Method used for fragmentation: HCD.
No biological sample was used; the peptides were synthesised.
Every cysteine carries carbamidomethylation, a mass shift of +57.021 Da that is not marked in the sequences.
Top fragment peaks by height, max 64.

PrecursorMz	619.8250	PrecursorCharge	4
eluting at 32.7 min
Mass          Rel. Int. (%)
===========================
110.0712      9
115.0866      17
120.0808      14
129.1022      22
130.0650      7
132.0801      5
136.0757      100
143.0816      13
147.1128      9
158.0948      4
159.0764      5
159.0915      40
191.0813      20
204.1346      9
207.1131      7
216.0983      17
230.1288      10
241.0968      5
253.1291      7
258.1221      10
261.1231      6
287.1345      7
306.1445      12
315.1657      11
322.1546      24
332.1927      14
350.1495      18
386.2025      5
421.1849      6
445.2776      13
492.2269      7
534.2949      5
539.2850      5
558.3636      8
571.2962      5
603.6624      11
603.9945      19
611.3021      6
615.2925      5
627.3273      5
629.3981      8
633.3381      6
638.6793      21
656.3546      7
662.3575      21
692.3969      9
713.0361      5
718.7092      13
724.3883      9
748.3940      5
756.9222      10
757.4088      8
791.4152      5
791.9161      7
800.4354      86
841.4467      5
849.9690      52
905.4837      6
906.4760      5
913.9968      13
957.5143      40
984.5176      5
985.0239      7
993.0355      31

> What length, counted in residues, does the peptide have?
Length: 22 residues.

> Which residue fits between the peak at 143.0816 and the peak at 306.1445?
The interval measures 163.0629 and matches tyrosine (Y), residue mass 163.0633.

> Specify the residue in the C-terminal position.
That is lysine (K).

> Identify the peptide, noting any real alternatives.
AAYWASQVSENRPVCKAIIQGK
Certainty: 99%

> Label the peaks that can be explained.
  115.0866 a2
  129.1022 y1-H2O
  136.0757 imm. Y
  143.0816 b2
  147.1128 y1
  159.0764 internal AS
  159.0915 imm. W
  204.1346 y2
  216.0983 internal SQ
  230.1288 internal WA-CO
  258.1221 internal WA
  287.1345 internal ASQ
  306.1445 b3
  315.1657 y3-NH3
  322.1546 internal YW-CO
  332.1927 y3
  350.1495 internal YW
  386.2025 internal ASQV
  421.1849 internal AYW
  445.2776 y4
  492.2269 b4
  558.3636 y5
  629.3981 y6
  638.6793 y17³⁺
  662.3575 y18³⁺
  692.3969 y12²⁺
  724.3883 y19³⁺
  756.9222 y13²⁺
  791.9161 y14-NH3²⁺
  800.4354 y14²⁺
  849.9690 y15²⁺
  905.4837 y16-NH3²⁺
  913.9968 y16²⁺
  957.5143 y17²⁺
  984.5176 y18-NH3²⁺
  985.0239 y18-NH3²⁺+i
  993.0355 y18²⁺

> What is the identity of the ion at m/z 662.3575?
Ion y18³⁺ is the peak at m/z 662.3575: the last 18 residues (ASQVSENRPVCKAIIQGK), charge 3+.